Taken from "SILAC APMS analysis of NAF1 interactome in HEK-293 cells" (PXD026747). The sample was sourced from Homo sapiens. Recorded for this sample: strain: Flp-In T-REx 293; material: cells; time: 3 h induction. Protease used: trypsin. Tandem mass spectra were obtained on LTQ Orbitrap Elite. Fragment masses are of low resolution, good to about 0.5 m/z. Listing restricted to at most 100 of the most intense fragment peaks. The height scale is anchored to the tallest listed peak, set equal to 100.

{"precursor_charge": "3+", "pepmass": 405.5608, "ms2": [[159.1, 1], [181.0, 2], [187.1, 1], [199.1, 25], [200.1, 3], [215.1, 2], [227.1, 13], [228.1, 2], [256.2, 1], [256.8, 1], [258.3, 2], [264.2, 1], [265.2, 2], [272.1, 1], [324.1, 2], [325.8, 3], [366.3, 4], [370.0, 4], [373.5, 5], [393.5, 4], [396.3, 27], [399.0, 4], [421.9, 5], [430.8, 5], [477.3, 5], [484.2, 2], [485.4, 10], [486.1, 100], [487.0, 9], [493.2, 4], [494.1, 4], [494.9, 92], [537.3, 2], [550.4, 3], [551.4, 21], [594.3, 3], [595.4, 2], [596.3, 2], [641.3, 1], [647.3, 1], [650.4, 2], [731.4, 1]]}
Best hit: LIQESDQHLK[+4.0251]
ID confidence: firm
Could also be: nothing close
Mods: a SILAC label on K10
Error: +0.1 ppm
Intensity explained: 69%
Backbone bonds with an ion: 4 of 9
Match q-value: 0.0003
Protein: Transcription elongation regulator 1 (TCERG1, O14776)
Species: Homo sapiens
Observed mass: 1213.661 Da
Residues whose order the peaks leave open: S5-K10
Annotation:
199.1 a2
227.1 b2
366.3 y6^2
421.9 y7-H2O^2
430.8 y7^2
486.1 y8-H2O^2 or y8-NH3^2
494.9 y8^2
551.4 y9^2